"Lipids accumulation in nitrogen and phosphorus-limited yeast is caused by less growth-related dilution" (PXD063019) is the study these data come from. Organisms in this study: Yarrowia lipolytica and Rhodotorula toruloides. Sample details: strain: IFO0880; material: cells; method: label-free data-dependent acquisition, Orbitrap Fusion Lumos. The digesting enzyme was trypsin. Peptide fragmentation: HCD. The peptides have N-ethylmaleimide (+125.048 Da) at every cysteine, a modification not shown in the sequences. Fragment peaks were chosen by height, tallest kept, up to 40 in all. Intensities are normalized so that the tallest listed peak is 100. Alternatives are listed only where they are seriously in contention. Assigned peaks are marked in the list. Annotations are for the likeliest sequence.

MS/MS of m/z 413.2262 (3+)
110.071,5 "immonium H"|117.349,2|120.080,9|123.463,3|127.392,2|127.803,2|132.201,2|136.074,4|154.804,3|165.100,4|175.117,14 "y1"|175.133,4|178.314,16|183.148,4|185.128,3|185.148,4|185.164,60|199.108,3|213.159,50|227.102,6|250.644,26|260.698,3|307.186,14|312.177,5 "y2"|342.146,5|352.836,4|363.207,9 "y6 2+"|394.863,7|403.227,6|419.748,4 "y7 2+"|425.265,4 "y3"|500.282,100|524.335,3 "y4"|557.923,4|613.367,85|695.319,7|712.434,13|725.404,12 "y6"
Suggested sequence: NGDLISNVLHR
Confidence: 0.90
PTMs: none; Formula: C52H88N18O17; Calculated mass: 1236.6575 Da; Precursor mass error: -0.6 ppm; Residues whose order the peaks leave open: N1-L4, S6-N7
Apparently also in the isolation window: IVLPLDR, 2+, precursor 413.26. Ions: b2 213.16, y3 403.23, y4 500.28, y5 613.37, y6 712.43